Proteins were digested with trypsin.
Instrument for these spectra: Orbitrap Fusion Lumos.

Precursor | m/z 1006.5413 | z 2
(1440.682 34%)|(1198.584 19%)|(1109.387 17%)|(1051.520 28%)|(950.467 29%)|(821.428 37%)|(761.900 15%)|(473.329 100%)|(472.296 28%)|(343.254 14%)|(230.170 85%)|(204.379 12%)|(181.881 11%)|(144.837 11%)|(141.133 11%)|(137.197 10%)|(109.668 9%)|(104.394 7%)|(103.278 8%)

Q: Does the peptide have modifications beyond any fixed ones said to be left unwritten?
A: Modified: yes (a TMT 6/10/11-plex tag on the N-terminus and a TMT 6/10/11-plex tag on K14).

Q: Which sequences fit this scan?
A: (+229.16)-LEFSDETFGANVPK(+229.16) [0.99]

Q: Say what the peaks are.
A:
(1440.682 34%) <b11>|(1198.584 19%) <b8>|(1109.387 17%) <unassigned>|(1051.520 28%) <b7>|(950.467 29%) <b6>|(821.428 37%) <b5>|(761.900 15%) <y12-H2O²⁺>|(473.329 100%) <y2>|(472.296 28%) <b2>|(343.254 14%) <b1>|(230.170 85%) <intact tag>|(204.379 12%) <unassigned>|(181.881 11%) <unassigned>|(144.837 11%) <unassigned>|(141.133 11%) <unassigned>|(137.197 10%) <unassigned>|(109.668 9%) <unassigned>|(104.394 7%) <unassigned>|(103.278 8%) <unassigned>

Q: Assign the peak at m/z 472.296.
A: Peak m/z 472.296 -> b2: the first 2 residues (LE), charge 1+.

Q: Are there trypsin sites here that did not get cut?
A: Count: 0.

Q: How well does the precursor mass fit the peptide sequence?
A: Since the calculated m/z is 1006.5407, the error works out to +0.6 ppm.

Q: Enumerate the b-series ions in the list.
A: b1, b2, b5, b6, b7, b8 and b11.